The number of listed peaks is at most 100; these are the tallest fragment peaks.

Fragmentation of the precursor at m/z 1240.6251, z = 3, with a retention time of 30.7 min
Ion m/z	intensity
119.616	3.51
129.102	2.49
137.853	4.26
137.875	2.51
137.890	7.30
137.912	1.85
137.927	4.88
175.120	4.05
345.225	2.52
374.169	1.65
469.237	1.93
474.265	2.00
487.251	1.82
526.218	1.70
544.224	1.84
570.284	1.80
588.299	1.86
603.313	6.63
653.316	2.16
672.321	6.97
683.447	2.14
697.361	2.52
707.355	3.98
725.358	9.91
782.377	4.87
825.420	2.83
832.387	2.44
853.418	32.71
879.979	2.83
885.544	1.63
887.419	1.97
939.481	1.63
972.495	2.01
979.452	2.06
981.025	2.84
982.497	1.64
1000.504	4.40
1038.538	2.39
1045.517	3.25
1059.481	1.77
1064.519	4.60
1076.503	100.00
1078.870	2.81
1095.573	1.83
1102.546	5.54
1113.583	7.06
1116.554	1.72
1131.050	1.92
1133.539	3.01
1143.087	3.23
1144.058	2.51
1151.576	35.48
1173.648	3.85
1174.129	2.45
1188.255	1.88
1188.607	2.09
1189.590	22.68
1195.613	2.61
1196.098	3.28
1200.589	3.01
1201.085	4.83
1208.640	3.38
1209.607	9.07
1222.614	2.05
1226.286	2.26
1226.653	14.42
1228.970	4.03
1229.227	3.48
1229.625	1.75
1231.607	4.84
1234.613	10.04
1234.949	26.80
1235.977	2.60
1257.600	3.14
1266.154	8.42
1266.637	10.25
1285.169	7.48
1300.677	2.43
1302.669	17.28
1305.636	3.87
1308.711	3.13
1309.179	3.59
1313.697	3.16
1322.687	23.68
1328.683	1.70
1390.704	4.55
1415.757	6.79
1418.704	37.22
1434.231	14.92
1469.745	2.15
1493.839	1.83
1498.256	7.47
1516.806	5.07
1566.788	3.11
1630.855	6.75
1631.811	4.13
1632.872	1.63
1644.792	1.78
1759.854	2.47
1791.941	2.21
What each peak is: 175.120 y1 +R; 345.225 y3 +AV; 474.265 y4 +E; 603.313 y5 +E; 832.387 y7 +ND; 979.452 y8 +F; 1076.503 y9 +P; 1189.590 y10 +I; 1302.669 y11 +L; 1415.757 y12 +L; 1516.806 y13 +T; 1630.855 y14 +N; 879.979 y15 2+ +K; 981.025 y17 2+ +TT; 1038.538 y18 2+ +D; 1151.576 y20 2+ +PE; 1285.169 y23 2+ +PGI; 1328.683 y24 2+ +S; 1434.231 y26 2+ +PN; 1469.745 y27 2+ +A; 1498.256 y28 2+ +G; 1566.788 y29 2+ +H; 374.169 b5; 487.251 b6 +L; 588.299 b7 +T; 725.358 b8 +H; 782.377 b9 +G; 853.418 b10 +A; 1064.519 b12 +PN; 1305.636 b15 +SPG; 653.316 b15 2+; 1418.704 b16 +I; 1644.792 b18 +PE; 1759.854 b19 +D; 1045.517 b22 2+ +TTK; 1102.546 b23 2+ +N; 1209.607 b25 2+ +TL; 1266.154 b26 2+ +L; 1322.687 b27 2+ +I; 1059.481 y9-NH3; 1143.087 y20-NH3 2+; 469.237 b6-H2O; 570.284 b7-H2O; 707.355 b8-H2O; 1133.539 b13-H2O; 1144.058 b24-H2O 2+; 1200.589 b25-H2O 2+; 1201.085 b25-NH3 2+; 1313.697 b27-H2O 2+; 697.361 a8; 825.420 a10; 1234.613 prec-H2O 3+; 1234.949 prec-NH3 3+; 544.224 internal PEDTT; 672.321 internal PEDTTK
Peptide matches:
1. TGSGALTHGAPNSPGIPEDTTKNTLLIPFNDEEAVR: 0.99
Modifications: none; Chemical formula: C160H255N45O57; Theoretical neutral mass: 3718.8438 Da; Mass error: +2.6 ppm; Bond coverage: 25 of 35; From protein: Glutamate-1-semialdehyde 2,1-aminomutase (hemL, Q6M0P5); Protein positions: 156-191; Organism: Methanococcus maripaludis; Observed mass: 3718.853 Da

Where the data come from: The study covers Nitratidesulfovibrio vulgaris str. Hildenborough and Methanococcus maripaludis S2. Recorded for this sample: treatment: monoculture; material: whole cells; medium: CCMA medium, anaerobic, 37 °C; time: stationary phase. Digest: trypsin. Data were collected with HCD fragmentation on Orbitrap Exploris 480.